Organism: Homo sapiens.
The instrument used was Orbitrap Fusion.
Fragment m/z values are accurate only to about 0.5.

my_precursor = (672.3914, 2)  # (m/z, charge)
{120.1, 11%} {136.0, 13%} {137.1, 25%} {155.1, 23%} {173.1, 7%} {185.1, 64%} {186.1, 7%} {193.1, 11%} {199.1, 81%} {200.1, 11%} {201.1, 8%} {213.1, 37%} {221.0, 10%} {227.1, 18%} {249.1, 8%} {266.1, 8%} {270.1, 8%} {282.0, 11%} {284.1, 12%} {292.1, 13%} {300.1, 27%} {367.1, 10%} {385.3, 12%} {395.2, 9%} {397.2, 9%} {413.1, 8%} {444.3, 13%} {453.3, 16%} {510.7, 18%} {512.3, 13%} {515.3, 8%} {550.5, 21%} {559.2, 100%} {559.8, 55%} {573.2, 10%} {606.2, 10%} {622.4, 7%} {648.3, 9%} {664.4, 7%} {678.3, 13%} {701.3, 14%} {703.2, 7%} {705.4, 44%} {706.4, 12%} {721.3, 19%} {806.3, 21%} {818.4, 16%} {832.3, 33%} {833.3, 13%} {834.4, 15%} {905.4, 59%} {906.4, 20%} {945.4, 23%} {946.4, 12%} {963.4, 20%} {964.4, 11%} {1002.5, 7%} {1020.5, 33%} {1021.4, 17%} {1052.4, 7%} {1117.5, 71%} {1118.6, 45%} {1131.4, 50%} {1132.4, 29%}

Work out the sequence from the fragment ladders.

Precursor (2+) at m/z 672.3914: neutral mass 1342.768 Da.

y series, reading in from the C-terminus, initial value water plus a proton (19.018):
y(n) 155.1: +136.1 = residues left unassigned
y(n) 284.1: +129.0 = E
y(n) 397.2: +113.1 = L/I
y(n) 512.3: +115.1 = D
y(n) 648.3: +136.0 = residues left unassigned
y(n) 705.4: +57.1 = G
y(n) 818.4: +113.0 = L/I
y(n) 905.4: +87.0 = S
y(n) 1020.5: +115.1 = D
y(n) 1117.5: +97.0 = P
Last y ion to MH+: 226.3 = perhaps E + P, or L/I + L/I (order unknown)

b fragments, read from the N-terminus, starting with one proton (1.007):
b2 227.1: +226.1 = perhaps E + P, or L/I + L/I (order unknown)
b(n) 832.3: +605.2 = residues left unassigned

So far the sequence reads {226.1}PDSLG{136.0}DLE{136.1}, with masses in place of the unread parts. Each L may be isoleucine.

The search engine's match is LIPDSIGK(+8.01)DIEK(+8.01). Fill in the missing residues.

226.1 Da is LI, whose residues add up to 226.168.
136.0 Da is K(+8.01), whose residues add up to 136.109.
136.1 Da is K(+8.01), whose residues add up to 136.109.
Calculated mass 1342.768 Da; observed 1342.768 Da.

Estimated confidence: confident, 99%
Peaks accounted for:
155.1: y1
284.1: y2
397.2: y3
512.3: y4
648.3: y5
705.4: y6
818.4: y7
905.4: y8
453.3: y8++
1020.5: y9
510.7: y9++
1117.5: y10
559.2: y10++
227.1: b2
832.3: b8
137.1: y1-H2O
266.1: y2-H2O
1002.5: y9-H2O
622.4: b6-NH3
678.3: b7-H2O
199.1: a2
706.4: y6 isotope
833.3: b8 isotope
906.4: y8 isotope
1021.4: y9 isotope
1118.6: y10 isotope